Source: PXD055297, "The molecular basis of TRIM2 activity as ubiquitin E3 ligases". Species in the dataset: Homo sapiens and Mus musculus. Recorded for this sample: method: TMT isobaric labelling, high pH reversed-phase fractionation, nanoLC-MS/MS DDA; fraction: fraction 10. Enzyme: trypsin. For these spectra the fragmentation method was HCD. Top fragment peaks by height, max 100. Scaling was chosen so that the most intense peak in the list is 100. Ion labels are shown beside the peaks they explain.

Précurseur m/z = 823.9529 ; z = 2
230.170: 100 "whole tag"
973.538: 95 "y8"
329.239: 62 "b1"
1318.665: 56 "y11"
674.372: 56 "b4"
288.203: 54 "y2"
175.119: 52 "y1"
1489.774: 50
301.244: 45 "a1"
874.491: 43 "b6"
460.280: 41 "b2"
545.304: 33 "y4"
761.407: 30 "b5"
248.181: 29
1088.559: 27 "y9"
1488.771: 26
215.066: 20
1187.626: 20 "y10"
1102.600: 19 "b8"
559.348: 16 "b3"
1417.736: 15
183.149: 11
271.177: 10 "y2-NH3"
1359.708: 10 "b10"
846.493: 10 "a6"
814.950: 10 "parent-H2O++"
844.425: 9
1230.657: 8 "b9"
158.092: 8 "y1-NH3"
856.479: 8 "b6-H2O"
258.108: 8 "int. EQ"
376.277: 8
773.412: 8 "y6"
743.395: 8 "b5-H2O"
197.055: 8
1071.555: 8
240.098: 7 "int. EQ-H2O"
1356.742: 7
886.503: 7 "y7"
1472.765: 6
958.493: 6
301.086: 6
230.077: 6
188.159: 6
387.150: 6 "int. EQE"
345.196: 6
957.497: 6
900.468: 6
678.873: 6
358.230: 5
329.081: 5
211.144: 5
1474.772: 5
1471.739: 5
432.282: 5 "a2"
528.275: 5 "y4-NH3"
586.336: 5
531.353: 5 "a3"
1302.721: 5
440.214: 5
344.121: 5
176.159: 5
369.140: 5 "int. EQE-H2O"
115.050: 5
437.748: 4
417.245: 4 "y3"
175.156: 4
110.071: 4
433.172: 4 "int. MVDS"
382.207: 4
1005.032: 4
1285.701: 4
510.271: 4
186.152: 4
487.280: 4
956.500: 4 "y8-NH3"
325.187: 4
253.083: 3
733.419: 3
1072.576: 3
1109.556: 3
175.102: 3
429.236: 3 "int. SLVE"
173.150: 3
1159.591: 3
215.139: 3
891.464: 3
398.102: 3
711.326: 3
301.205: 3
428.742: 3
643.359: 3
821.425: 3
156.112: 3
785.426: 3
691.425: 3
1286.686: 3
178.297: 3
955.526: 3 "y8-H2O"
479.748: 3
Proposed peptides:
1. [TMT6plex]-VMVDSLVEQEIR [firm, 99%]
Chemical formula: C68[13C]4H124N17[15N]O23S; Theoretical neutral mass: 1645.8912 Da; Error: +0.0 ppm; Matched intensity: 69%; Cleavages seen: 10 of 11; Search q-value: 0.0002; Measured neutral mass: 1645.891 Da